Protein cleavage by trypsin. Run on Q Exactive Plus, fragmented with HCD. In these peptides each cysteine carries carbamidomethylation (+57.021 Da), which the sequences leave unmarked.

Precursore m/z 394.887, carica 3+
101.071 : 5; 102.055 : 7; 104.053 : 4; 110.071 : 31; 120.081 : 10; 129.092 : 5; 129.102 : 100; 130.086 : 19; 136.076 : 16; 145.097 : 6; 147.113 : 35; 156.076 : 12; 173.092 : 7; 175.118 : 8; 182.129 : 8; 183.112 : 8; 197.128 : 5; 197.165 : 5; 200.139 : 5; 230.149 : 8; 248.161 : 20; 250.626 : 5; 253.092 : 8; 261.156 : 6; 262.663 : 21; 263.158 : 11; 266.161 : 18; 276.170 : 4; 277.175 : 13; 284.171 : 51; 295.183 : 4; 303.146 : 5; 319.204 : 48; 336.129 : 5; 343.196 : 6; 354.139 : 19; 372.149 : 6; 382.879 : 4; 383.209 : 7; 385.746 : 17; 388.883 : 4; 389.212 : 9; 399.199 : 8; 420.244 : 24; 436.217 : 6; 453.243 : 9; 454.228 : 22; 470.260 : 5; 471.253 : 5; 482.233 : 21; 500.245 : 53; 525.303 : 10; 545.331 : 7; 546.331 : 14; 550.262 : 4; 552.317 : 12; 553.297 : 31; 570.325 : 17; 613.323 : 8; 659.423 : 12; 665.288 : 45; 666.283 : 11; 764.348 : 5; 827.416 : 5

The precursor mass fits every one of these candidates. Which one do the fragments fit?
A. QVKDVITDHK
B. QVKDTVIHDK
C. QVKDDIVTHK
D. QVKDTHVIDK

Answer: A
b and y ions matched: 9 for A, 4 for B, 4 for C and 3 for D.

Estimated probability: 0.99
Peak labels:
  101.07 a1
  110.07 imm. H
  129.10 y1-H2O
  130.09 y1-NH3
  147.11 y1
  200.14 a2
  250.63 y4²⁺
  266.16 y2-H2O
  284.17 y2
  336.13 internal TDH-H2O
  343.20 internal VKD
  354.14 internal TDH
  388.88 p-H2O³⁺
  389.21 p-NH3³⁺
  399.20 y3
  453.24 b4-H2O
  454.23 b4-NH3
  471.25 b4
  482.23 y4-H2O
  500.25 y4
  552.32 b5-H2O
  553.30 b5-NH3
  570.33 b5
  613.32 y5
  827.42 y7